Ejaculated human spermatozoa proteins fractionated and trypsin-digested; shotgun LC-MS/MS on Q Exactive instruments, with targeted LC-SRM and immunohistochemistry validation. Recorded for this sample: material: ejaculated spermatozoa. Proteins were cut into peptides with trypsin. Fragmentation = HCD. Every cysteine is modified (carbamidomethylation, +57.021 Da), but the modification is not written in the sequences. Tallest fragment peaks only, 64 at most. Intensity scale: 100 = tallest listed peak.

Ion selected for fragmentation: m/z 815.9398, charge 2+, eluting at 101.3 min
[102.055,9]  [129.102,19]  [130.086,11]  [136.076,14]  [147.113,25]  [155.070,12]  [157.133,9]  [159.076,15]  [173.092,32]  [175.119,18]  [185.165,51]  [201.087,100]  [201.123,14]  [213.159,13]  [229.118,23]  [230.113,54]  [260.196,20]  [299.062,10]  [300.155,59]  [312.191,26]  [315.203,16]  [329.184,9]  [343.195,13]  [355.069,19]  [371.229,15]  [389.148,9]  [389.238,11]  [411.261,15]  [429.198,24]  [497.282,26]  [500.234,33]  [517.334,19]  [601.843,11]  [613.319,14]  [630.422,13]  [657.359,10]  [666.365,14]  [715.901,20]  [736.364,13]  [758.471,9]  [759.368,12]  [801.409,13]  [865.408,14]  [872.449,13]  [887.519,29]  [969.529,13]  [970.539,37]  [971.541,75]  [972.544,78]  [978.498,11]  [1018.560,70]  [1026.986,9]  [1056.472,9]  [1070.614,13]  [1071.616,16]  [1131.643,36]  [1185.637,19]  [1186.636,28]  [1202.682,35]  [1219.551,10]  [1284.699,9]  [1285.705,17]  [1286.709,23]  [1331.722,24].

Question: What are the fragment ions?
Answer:
- y1, 147.113
- y2, 260.196
- y3, 389.238
- y4, 517.334
- y5, 630.422
- y6, 758.471
- y7, 887.519
- y8, 1018.560
- y9, 1131.643
- y10, 1202.682
- y10++, 601.843
- y11, 1331.722
- y11++, 666.365
- y12++, 715.901
- b2, 201.087
- b3, 300.155
- b4, 429.198
- b5, 500.234
- b6, 613.319
- y1-H2O, 129.102
- y1-NH3, 130.086
- y3-H2O, 371.229
- y11-H2O++, 657.359
- a2, 173.092
- internal EV-CO, 201.123
- internal EV, 229.118
- internal MEQ, 389.148
- imm(E), 102.055

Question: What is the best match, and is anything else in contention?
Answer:
1. AEVEAIMEQLKELK [very high, 99%]

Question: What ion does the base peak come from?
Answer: m/z 201.087: b2, the first 2 residues (AE), charge 1+.

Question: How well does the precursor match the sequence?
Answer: From the calculated m/z, 815.9397, an error of +0.2 ppm follows.